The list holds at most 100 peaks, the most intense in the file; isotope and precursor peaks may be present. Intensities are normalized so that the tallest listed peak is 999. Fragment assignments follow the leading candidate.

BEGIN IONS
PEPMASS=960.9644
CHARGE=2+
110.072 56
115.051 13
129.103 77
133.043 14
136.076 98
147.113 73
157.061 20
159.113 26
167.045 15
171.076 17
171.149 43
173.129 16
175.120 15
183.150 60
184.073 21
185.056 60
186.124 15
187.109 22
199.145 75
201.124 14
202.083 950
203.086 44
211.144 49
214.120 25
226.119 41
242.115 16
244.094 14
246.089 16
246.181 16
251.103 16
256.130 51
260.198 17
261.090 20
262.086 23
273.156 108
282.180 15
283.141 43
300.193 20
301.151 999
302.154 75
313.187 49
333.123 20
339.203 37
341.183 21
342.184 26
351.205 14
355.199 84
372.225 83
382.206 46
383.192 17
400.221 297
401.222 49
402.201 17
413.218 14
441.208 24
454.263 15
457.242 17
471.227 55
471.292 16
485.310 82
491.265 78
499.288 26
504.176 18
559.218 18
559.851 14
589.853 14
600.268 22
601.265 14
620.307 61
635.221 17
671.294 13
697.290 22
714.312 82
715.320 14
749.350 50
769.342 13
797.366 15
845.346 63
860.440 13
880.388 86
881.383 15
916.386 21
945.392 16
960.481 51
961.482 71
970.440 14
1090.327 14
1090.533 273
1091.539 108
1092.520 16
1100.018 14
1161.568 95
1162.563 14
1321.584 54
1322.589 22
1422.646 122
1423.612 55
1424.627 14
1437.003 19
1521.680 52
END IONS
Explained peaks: {"129.103": "y1-H2O", "133.043": "immonium C(cam)", "147.113": "y1", "171.149": "int(VV-CO)", "173.129": "int(VT-CO)", "183.150": "int(PI-CO)", "184.073": "b2-H2O", "185.056": "b2-NH3", "186.124": "int(NV-CO)", "199.145": "int(VV)", "201.124": "int(VT)", "202.083": "b2", "203.086": "b2 M+1", "211.144": "int(PI)", "214.120": "int(NV)", "244.094": "int(EN)", "246.089": "int(NM)", "246.181": "y2", "261.090": "int(ME)", "262.086": "int(TC[Carbamidomethyl])", "273.156": "a3", "282.180": "int(API)", "283.141": "b3-H2O", "300.193": "int(VVT)", "301.151": "b3", "302.154": "b3 M+1", "313.187": "int(NVV)", "333.123": "int(TC[Carbamidomethyl]A)", "342.184": "int(PIM)", "372.225": "a4", "382.206": "b4-H2O", "383.192": "b4-NH3", "400.221": "b4", "401.222": "b4 M+1", "471.227": "int(PIME)", "471.292": "a5", "491.265": "y4", "499.288": "b5", "504.176": "int(MEEN)", "600.268": "int(PIMEE)", "620.307": "y5", "714.312": "int(PIMEEN)", "715.320": "int(PIMEEN) M+1", "749.350": "y6", "860.440": "y15++", "880.388": "y7", "1090.533": "y9", "1091.539": "y9 M+1", "1161.568": "y10", "1162.563": "y10 M+1", "1321.584": "y11", "1322.589": "y11 M+1", "1422.646": "y12"}
Shortlist:
- SNVVVTC[Carbamidomethyl]APIMEENMVK, confident
Mods: carbamidomethylation on C7
Chemical formula: C80H137N21O27S3
Monoisotopic mass: 1919.9155 Da
Error: -0.6 ppm
Matched intensity: 78%
Cleavages seen: 13 of 16
From protein: Presequence protease, mitochondrial (NCU11027, V5IP54)
Protein positions: 978-994
Neutral mass: 1919.914 Da

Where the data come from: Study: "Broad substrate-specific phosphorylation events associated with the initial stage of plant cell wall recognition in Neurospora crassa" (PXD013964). The sample under study is from Neurospora crassa. Sample conditions: strain: FGSC 2489; genotype: wild type; medium: Vogel's salts, pre-grown on 2% sucrose; treatment: cellobiose; dose: 0.5%; time: 2 minute. The peptides come from proteins digested with trypsin. Instrument: Q Exactive.